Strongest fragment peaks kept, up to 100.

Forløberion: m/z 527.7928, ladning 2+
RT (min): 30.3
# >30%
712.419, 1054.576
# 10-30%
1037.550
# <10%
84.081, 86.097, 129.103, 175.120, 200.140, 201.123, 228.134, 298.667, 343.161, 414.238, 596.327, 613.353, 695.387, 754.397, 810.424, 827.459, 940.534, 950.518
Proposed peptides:
- NIDVPNRAR [99%]
PTMs: none; Chemical formula: C43H75N17O14; Calculated mass: 1053.5679 Da; Explained intensity: 85%; Bond coverage: 5 of 8; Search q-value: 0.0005; Protein match: Mediator of RNA polymerase II transcription subunit 13 (MED13, Q9UHV7); Taxon: Homo sapiens; Observed mass: 1053.571 Da; Order not fixed by the main ion series: P5-A8
Fragment ions:
86.097 L/I immonium
175.120 y1
200.140 a2
228.134 b2
298.667 y5-NH3++
343.161 b3
596.327 y5-NH3
613.353 y5
695.387 y6-NH3
712.419 y6
810.424 y7-NH3
940.534 y8
1054.576 parent

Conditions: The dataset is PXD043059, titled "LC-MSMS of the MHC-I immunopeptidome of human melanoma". This sample is of Homo sapiens origin. Sample details: extract: MHC class I immunoprecipitated peptides. No enzymatic digestion preceded the measurement of these peptides. Data acquired on orbitrap.